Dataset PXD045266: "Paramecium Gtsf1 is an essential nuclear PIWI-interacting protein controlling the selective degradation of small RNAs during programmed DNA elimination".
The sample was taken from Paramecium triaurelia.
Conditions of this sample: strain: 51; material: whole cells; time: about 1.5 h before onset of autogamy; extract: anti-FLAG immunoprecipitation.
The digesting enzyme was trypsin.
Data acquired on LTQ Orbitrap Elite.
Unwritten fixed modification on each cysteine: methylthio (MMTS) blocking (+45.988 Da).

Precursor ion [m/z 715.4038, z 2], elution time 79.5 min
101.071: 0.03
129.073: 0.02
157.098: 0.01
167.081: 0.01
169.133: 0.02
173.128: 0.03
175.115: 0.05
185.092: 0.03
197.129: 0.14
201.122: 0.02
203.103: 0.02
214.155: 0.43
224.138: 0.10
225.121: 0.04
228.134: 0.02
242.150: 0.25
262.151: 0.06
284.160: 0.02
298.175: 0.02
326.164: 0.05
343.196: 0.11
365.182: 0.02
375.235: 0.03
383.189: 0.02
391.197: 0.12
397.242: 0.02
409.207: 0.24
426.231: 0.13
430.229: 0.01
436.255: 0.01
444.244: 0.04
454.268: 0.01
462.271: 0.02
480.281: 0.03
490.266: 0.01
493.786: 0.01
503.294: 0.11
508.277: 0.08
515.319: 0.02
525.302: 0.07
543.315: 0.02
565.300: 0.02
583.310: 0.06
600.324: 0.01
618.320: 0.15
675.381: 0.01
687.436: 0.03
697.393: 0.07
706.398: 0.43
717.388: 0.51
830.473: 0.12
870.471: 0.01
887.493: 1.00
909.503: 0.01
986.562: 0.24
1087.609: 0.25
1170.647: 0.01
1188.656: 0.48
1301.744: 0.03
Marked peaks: 887.49 [y8] | 717.39 [y6] | 1188.66 [y11] | 706.40 [prec-H2O++] | 214.16 [a2] | 242.15 [b2] | 1087.61 [y10] | 986.56 [y9] | 618.32 [y5] | 426.23 [b4-H2O] | 830.47 [y7] | 503.29 [y4] | 343.20 [b3] | 224.14 [b2-H2O] | 525.30 [b5-H2O] | 262.15 [y2] | 583.31 [b6-NH3] | 225.12 [b2-NH3] | 444.24 [b4] | 185.09 [int(TT-H2O)] | 1301.74 [y12] | 101.07 [a1] | 375.24 [y3] | 173.13 [int(TV-CO)] | 515.32 [a5] | 543.32 [b5] | 203.10 [int(TT)] | 201.12 [int(TV)] | 1170.65 [y11-H2O] | 870.47 [y8-NH3] | 909.50 [b9-H2O] | 157.10 [int(VG)] | 493.79 [y9++]
Best hit: QLTTVGLVDQISR - 99%
Formula: C61H108N18O21 | Precursor mass error: -0.4 ppm | Explained intensity: 82% | Residues the ladder does not order: S12-R13